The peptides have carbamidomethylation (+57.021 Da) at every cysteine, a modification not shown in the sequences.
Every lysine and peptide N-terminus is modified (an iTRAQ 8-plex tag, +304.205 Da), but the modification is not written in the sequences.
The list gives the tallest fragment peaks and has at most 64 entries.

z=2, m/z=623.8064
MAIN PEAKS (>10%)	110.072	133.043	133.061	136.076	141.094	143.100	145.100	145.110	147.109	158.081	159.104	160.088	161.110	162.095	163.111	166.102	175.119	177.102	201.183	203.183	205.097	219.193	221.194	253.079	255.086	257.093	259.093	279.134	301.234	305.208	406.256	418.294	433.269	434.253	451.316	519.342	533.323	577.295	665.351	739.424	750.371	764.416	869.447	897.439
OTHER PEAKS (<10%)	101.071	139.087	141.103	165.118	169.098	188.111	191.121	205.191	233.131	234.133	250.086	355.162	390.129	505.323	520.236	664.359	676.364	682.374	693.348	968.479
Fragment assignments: {"279.134": "y2+", "434.253": "b1+", "533.323": "b2+", "693.348": "b3+", "750.371": "b4+", "897.439": "b5+", "968.479": "b6+", "406.256": "a1+", "505.323": "a2+", "665.351": "a3+", "869.447": "a5+", "133.043": "imm. C(cam)", "136.076": "imm. Y"}
Peptide candidates:
- EVCGFAPY, confident
Mods: only the fixed ones | Calculated mass: 1245.6007 Da | Share of listed intensity explained: 29% | Bonds covered: 6 of 7 | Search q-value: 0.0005 | Source protein: Large ribosomal subunit protein eL36 (RPL36, Q9Y3U8) | Taxon: Homo sapiens | Specificity: one end was not made by the enzyme

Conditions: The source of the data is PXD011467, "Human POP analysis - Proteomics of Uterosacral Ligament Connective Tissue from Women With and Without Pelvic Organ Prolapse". Sampled organism(s): Homo sapiens. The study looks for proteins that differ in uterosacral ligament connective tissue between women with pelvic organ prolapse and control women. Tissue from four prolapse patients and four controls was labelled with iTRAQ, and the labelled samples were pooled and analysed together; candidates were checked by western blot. Experimental condition: material: uterosacral ligament connective tissue. Digest: trypsin. MS used: Q Exactive.